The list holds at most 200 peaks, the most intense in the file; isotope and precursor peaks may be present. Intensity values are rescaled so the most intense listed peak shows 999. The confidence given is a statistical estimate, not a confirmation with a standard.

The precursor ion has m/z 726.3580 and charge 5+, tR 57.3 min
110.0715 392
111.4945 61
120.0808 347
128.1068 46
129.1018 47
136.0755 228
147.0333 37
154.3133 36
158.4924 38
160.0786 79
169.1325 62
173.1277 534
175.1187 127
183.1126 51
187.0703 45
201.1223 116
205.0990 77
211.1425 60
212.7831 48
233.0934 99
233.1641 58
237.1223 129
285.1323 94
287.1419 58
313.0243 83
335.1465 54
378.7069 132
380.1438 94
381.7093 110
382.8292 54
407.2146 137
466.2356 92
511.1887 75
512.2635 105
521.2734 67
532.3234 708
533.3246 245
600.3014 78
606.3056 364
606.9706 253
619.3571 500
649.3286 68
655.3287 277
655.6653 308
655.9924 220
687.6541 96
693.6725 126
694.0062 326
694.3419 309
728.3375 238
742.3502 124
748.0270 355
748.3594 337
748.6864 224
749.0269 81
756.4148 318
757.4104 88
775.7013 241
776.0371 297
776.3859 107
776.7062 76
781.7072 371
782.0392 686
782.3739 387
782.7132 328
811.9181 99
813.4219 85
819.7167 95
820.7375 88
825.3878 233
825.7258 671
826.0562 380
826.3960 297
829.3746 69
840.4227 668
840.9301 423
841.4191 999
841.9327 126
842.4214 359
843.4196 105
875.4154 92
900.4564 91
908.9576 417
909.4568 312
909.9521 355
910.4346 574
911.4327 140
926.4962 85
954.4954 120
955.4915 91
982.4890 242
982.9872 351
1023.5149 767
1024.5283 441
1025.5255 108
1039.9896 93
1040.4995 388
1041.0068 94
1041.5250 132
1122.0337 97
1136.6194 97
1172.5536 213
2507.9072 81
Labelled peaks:
Imm-H: 110.0715
Imm-F: 120.0808
Imm-Y: 136.0755
a2: 173.1277
y1: 175.1187
b2-H2O: 183.1126
b2: 201.1223
internal MT-CO: 205.0990
internal PL: 211.1425
internal MT: 233.0934
internal FH: 285.1323
y6^2+: 378.7069
internal TYD: 380.1438
b4: 466.2356
b9-H2O^2+: 512.2635
b9^2+: 521.2734
y4: 532.3234
y4 M+1: 533.3246
y16^3+: 606.3056
y5: 619.3571
y17^3+: 655.3287
y17^3+ M+1: 655.6653
y18^3+: 693.6725
y19^3+: 748.0270
y19^3+ M+1: 748.3594
y6: 756.4148
y13^2+: 776.3859
y20^3+: 781.7072
y20^3+ M+1: 782.0392
y20^3+ M+2: 782.3739
y20^3+ M+3: 782.7132
y14^2+: 811.9181
a7: 813.4219
y21^3+: 825.3878
y21^3+ M+1: 825.7258
y21^3+ M+2: 826.0562
y21^3+ M+3: 826.3960
y15^2+: 840.4227
y15^2+ M+1: 840.9301
b7: 841.4191
b7 M+1: 842.4214
b7 M+2: 843.4196
y16-NH3^2+: 900.4564
y16^2+: 908.9576
y16^2+ M+1: 909.4568
y16^2+ M+2: 909.9521
b8: 954.4954
b8 M+1: 955.4915
y17^2+: 982.4890
y17^2+ M+1: 982.9872
b9-H2O: 1023.5149
y18^2+: 1039.9896
b9: 1041.5250
b10-H2O: 1136.6194
Proposed sequence: ISQHLDFISIMTYDFHGAWRGTTGHHSPLFR, 99%
Mods: none | Elemental formula: C166H239N47O44S | Calculated mass: 3626.7630 Da | Precursor error: -2.6 ppm | Share of listed intensity explained: 70% | Protein match: Chitinase-3-like protein 1 (CHI3L1, P36222) | Neutral mass: 3626.754 Da | Order not fixed by the main ion series: I1-S2, Q3-H4, L5-F7, W19-H25, P28-F30

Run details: Sampled organism(s): Homo sapiens. Proteins were cut into peptides with trypsin. MS/MS fragmentation: HCD.